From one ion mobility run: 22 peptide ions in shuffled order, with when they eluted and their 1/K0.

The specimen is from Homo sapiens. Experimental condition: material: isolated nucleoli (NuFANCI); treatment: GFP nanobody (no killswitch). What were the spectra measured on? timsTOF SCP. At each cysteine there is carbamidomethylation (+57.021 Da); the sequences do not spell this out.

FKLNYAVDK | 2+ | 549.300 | 25.7 min | 0.847
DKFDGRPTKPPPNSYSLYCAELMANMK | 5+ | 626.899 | 39.6 min | 0.923
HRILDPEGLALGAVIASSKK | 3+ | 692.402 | 41.2 min | 0.995
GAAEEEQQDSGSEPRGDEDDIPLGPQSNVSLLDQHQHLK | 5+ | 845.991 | 35.4 min | 1.025
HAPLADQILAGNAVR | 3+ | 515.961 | 33.3 min | 0.838
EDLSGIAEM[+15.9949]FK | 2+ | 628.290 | 47.8 min | 0.917
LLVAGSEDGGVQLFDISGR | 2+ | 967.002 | 49.6 min | 1.149
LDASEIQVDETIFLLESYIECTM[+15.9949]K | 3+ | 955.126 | 63.8 min | 1.137
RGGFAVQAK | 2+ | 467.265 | 13.1 min | 0.816
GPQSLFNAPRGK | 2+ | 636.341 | 22.8 min | 0.937
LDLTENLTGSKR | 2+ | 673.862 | 27.8 min | 0.979
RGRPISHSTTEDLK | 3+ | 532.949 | 11.1 min | 0.821
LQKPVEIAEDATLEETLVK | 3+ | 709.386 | 42.0 min | 0.993
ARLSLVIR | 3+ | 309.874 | 28.1 min | 0.662
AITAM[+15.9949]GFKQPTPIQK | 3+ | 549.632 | 30.5 min | 0.814
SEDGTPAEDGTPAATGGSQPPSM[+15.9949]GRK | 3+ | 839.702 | 17.2 min | 0.912
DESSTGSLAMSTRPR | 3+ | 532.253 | 17.9 min | 0.846
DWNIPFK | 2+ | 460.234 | 41.5 min | 0.811
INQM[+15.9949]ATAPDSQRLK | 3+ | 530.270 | 13.7 min | 0.845
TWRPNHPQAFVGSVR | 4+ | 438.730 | 25.0 min | 0.771
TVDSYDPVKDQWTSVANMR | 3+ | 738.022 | 38.5 min | 0.858
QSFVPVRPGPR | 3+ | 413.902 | 22.1 min | 0.764